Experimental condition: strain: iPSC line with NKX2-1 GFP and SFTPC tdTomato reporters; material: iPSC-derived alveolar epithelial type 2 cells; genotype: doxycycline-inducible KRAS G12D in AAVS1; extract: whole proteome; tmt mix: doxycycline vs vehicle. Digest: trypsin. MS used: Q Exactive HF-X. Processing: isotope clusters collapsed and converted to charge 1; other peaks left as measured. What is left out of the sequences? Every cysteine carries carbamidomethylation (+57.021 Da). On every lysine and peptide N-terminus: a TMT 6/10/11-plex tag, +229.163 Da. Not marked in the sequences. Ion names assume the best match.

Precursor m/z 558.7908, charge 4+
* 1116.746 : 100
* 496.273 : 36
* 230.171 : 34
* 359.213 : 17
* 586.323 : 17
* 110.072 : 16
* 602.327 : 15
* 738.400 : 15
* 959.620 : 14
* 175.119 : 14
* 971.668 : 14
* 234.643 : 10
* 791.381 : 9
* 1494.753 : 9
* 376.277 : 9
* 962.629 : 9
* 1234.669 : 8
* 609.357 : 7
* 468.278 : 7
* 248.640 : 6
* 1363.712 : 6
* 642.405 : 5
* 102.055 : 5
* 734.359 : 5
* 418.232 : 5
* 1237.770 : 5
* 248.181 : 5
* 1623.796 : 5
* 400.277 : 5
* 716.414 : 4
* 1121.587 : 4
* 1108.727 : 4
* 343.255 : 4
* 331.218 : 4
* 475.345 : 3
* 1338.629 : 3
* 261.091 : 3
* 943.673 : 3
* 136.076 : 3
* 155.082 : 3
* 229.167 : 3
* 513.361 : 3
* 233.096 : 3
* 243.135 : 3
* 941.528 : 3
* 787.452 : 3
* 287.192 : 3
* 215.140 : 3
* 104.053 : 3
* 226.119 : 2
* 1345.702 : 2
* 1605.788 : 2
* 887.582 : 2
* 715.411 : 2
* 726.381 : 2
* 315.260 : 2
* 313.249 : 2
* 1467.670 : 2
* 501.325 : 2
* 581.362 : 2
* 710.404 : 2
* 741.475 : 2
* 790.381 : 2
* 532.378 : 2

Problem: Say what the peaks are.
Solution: imm. E 102.055; imm. M 104.053; imm. H 110.072; y1 175.119; intact tag 230.171; b2 2+ 248.640; a1 331.218; b1 359.213; a2 468.278; b2 496.273; a3 581.362; b3 609.357; a4 710.404; b4 738.400; y7 1121.587; y8 1234.669; y9-H2O 1345.702; y9 1363.712; y10 1494.753; y11-H2O 1605.788; y11 1623.796

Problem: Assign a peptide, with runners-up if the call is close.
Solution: EHLEMELEKAEMER (very strong, 99%)